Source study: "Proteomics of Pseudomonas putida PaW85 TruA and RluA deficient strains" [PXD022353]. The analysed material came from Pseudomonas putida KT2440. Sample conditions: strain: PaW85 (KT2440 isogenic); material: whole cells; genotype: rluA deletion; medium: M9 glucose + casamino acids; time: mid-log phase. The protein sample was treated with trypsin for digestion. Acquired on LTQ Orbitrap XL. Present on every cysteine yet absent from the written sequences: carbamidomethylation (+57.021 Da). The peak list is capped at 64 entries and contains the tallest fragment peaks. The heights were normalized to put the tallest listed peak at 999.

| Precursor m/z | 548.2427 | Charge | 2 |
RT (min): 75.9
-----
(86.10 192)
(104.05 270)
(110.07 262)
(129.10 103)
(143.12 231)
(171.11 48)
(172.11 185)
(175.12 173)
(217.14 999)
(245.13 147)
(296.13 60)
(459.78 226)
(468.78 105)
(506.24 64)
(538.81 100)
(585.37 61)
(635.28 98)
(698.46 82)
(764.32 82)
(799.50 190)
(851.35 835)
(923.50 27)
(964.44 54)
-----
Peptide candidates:
* MLSEEAMER (prob. 99%)
Modified residues: none
Elemental formula: C43H74N12O17S2
Calculated mass: 1094.4736 Da
Bond coverage: 6 of 8
Protein: Exopolyphosphatase (ppx, Q88CG5)
Position in protein: 55-63
Neutral mass: 1094.471 Da
Annotation: a(2) at 217.14, y(7) at 851.35, imm(M) at 104.05, imm(L/I) at 86.10, y(1) at 175.12, b(2) at 245.13, y(5) at 635.28, y(6) at 764.32, y(4) at 506.24, y(8) at 964.44